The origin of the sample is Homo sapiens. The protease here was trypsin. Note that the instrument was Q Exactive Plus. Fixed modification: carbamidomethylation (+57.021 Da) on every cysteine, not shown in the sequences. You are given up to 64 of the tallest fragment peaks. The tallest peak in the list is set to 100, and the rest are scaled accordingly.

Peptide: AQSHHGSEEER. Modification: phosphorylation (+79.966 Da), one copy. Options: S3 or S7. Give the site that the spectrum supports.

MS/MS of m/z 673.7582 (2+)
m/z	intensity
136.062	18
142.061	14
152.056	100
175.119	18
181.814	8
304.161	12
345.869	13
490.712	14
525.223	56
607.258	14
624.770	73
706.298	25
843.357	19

The site of modification is S3; the peptide is AQS(ph)HHGSEEER. y8²⁺ at 490.712, y6 at 706.298 and y7 at 843.357 can be explained by S3 but not by S7.

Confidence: 99%
Peak identities:
m/z 175.119: y1
m/z 304.161: y2
m/z 706.298: y6
m/z 843.357: y7
m/z 490.712: y8²⁺
m/z 525.223: y9-H3PO4²⁺
m/z 624.770: precursor-H3PO4²⁺